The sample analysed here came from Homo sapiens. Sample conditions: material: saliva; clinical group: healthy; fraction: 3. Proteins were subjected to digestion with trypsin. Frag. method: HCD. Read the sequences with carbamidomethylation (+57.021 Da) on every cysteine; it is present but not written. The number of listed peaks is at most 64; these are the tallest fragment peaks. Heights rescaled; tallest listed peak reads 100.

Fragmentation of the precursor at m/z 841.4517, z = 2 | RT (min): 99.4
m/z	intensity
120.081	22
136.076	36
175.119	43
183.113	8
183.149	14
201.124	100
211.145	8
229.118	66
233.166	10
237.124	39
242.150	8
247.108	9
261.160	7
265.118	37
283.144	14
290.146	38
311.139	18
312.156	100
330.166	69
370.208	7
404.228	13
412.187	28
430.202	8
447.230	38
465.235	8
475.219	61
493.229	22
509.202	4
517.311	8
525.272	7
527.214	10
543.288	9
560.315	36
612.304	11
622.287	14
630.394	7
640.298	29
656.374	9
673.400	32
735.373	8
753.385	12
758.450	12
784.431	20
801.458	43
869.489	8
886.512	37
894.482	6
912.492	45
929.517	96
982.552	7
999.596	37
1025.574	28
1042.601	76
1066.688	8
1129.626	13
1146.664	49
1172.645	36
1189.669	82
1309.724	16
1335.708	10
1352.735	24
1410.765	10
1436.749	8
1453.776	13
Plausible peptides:
1. DITYFIQQLLR(+0.98)DR (99%)
Mods: citrullination on R11
Formula: C76H120N20O23
Precursor error: +3.2 ppm
Intensity explained: 84%
Protein: Actin-related protein 3 (ACTR3, P61158)
Residues: 199-211
Precursor neutral mass: 1680.889 Da
Fragment ions: 120.081: immonium F | 136.076: immonium Y | 175.119: y1 | 201.124: a2 | 229.118: b2 | 233.166: internal-FI-CO | 237.124: internal-TY-CO | 242.150: internal-IQ | 247.108: internal-TY-H2O | 261.160: internal-FI | 265.118: internal-TY | 283.144: internal-YF-CO | 290.146: y2 | 311.139: internal-YF | 312.156: b3-H2O | 330.166: b3 | 370.208: internal-IQQ | 412.187: internal-TYF | 430.202: y3-NH3 | 447.230: y3 | 465.235: a4 | 475.219: b4-H2O | 493.229: b4 | 525.272: internal-ITYF | 543.288: y4-NH3 | 560.315: y4 | 612.304: a5 | 622.287: b5-H2O | 640.298: b5 | 656.374: y5-NH3 | 673.400: y5 | 735.373: b6-H2O | 753.385: b6 | 784.431: y6-NH3 | 801.458: y6 | 912.492: y7-NH3 | 929.517: y7 | 1025.574: y8-NH3 | 1042.601: y8 | 1172.645: y9-NH3 | 1189.669: y9 | 1335.708: y10-NH3 | 1352.735: y10 | 1436.749: y11-NH3 | 1453.776: y11